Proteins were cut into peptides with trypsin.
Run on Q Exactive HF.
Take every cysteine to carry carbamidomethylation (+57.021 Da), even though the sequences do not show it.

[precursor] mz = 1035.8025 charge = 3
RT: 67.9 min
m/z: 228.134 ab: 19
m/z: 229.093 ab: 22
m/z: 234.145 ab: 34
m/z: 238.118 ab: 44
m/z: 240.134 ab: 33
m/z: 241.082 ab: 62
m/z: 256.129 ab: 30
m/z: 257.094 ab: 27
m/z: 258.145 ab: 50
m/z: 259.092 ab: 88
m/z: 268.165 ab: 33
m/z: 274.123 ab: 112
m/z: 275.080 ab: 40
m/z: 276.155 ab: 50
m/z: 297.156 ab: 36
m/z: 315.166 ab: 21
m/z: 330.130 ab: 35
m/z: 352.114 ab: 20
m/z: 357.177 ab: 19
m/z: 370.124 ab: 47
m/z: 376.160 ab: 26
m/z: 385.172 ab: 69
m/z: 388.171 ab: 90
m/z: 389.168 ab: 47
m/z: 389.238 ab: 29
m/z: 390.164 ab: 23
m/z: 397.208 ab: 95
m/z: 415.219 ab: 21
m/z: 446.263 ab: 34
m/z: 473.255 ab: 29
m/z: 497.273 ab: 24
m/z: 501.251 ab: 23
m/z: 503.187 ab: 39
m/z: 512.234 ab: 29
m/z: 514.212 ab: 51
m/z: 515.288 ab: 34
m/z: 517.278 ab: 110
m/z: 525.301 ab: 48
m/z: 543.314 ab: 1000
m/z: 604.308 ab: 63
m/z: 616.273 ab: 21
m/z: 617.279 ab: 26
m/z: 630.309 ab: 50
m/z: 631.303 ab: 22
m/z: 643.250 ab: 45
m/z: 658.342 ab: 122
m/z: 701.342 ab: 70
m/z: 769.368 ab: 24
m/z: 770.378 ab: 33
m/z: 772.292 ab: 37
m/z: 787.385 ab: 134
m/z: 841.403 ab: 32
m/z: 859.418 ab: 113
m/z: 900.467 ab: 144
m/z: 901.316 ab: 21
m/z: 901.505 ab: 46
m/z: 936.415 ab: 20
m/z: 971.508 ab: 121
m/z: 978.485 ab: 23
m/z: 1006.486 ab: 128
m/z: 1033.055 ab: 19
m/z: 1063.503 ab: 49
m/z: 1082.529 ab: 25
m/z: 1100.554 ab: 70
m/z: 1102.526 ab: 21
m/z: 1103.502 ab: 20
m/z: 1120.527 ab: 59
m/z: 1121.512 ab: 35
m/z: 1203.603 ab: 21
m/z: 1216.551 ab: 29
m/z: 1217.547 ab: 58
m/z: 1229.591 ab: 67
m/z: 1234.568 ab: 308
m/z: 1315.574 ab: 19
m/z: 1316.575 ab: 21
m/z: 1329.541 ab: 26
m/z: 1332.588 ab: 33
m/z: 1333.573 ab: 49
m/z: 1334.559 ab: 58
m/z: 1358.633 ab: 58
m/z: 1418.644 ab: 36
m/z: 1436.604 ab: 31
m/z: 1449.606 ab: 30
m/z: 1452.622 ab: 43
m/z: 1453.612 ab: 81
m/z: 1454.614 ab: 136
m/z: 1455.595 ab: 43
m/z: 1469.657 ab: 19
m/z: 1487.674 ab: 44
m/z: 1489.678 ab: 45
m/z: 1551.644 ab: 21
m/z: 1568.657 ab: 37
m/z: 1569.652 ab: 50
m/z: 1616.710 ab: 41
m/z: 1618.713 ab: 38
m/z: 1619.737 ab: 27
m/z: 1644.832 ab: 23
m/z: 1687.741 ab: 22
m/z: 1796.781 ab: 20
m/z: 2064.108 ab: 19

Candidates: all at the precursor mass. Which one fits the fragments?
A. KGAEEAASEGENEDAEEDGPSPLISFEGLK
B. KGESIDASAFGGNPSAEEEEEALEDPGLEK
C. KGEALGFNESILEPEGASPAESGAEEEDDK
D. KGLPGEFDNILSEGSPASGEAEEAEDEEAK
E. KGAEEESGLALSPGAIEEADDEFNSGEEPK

B
In terms of matched b and y ions, the counts are 1 for A, 28 for B, 1 for C, 1 for D and 0 for E.

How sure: 99%
Annotated peaks: int GGN at 229.093, int PSA-H2O at 238.118, int EE-H2O at 241.082, int PSA at 256.129, b5++ at 258.145, int EE at 259.092, int PGL at 268.165, y2+ at 276.155, b3-H2O+ at 297.156, b3+ at 315.166, int AEE at 330.130, int FGGN at 376.160, b4-NH3+ at 385.172, y3+ at 389.238, int PGLE at 397.208, y4+ at 446.263, b5-H2O+ at 497.273, int PSAEE at 514.212, b5+ at 515.288, y5-H2O+ at 525.301, y5+ at 543.314, b6+ at 630.309, y6+ at 658.342, b7+ at 701.342, y7-H2O+ at 769.368, b8-H2O+ at 770.378, y7+ at 787.385, b9-H2O+ at 841.403, b9+ at 859.418, y8+ at 900.467, y17++ at 936.415, y9+ at 971.508, a10+ at 978.485, b10+ at 1006.486, b11+ at 1063.503, y10-H2O+ at 1082.529, y10+ at 1100.554, b12-H2O+ at 1102.526, b12-NH3+ at 1103.502, b12+ at 1120.527, b13-H2O+ at 1216.551, b13-NH3+ at 1217.547, y11+ at 1229.591, b13+ at 1234.568, y12+ at 1358.633, b15+ at 1418.644, y13-H2O+ at 1469.657, y13+ at 1487.674, b16+ at 1489.678, y14+ at 1616.710, b17+ at 1618.713, y15+ at 1687.741